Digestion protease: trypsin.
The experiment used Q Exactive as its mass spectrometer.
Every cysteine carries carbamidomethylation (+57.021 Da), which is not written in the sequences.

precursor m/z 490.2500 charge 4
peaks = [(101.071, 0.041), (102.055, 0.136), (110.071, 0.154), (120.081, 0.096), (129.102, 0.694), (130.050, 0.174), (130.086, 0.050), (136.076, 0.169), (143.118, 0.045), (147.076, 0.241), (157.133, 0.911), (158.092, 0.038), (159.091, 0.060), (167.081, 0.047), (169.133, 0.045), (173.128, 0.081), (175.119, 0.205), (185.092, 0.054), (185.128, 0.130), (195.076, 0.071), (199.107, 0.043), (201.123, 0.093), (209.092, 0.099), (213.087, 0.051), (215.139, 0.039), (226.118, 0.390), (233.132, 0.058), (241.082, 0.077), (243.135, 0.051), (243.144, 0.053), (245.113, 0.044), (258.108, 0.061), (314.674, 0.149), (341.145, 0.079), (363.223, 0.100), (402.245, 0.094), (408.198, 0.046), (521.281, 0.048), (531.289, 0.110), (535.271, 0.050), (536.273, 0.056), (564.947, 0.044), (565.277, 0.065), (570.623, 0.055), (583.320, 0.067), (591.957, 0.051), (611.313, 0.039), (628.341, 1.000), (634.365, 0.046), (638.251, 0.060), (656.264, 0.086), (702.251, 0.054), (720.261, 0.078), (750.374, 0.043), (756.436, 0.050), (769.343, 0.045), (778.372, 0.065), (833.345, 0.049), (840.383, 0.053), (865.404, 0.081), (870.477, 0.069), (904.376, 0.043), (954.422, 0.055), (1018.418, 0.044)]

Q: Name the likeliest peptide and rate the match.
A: AIEM[Oxidation]GRDDLANKPENIR (0.99)

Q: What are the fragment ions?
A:
102.055: Imm-E
157.133: a2
158.092: y1-NH3
175.119: y1
185.128: b2
314.674: y5²⁺
341.145: internal-PEN
402.245: y3
531.289: y4
591.957: y15³⁺
611.313: y5-NH3
628.341: y5
756.436: y6
840.383: b8-CH4SO
870.477: y7
904.376: b8

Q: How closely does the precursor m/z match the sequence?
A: Since the calculated m/z is 490.2495, the error works out to +1.1 ppm.